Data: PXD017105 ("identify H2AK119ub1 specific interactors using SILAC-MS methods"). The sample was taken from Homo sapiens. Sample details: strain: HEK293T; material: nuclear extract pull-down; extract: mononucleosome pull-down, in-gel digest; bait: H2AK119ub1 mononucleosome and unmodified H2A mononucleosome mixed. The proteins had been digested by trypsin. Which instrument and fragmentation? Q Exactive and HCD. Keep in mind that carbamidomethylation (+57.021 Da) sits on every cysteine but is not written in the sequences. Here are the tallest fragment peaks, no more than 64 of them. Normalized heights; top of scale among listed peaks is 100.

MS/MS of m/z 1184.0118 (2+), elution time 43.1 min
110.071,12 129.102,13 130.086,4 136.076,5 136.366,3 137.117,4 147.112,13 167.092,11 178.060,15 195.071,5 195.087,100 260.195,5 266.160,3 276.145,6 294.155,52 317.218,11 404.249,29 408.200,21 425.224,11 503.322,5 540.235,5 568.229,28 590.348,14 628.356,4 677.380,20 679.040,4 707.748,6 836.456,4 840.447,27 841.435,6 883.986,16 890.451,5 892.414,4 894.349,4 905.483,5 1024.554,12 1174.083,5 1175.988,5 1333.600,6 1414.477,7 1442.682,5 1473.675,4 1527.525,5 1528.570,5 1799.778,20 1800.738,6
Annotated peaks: {"110.07": "H immonium", "129.10": "y1-H2O", "130.09": "y1-NH3", "136.08": "Y immonium", "147.11": "y1", "167.09": "a2", "195.09": "b2", "260.20": "y2", "266.16": "a3", "276.15": "b3-H2O", "294.16": "b3", "317.22": "y3", "404.25": "y4", "408.20": "b4", "503.32": "y5", "540.24": "a5", "568.23": "b5", "590.35": "y6", "677.38": "y7", "707.75": "b12++", "840.45": "y8", "894.35": "b8", "1024.55": "y10", "1414.48": "b12", "1473.68": "y13", "1799.78": "y16"}
Peptide matches:
#1 GHVNCPNDCCEAIYSSVSGLK, firm
Formula: C96H151N29O35S3
Error: +0.0 ppm
Order taken from the database: G1-H2, P6-D8, C9-E11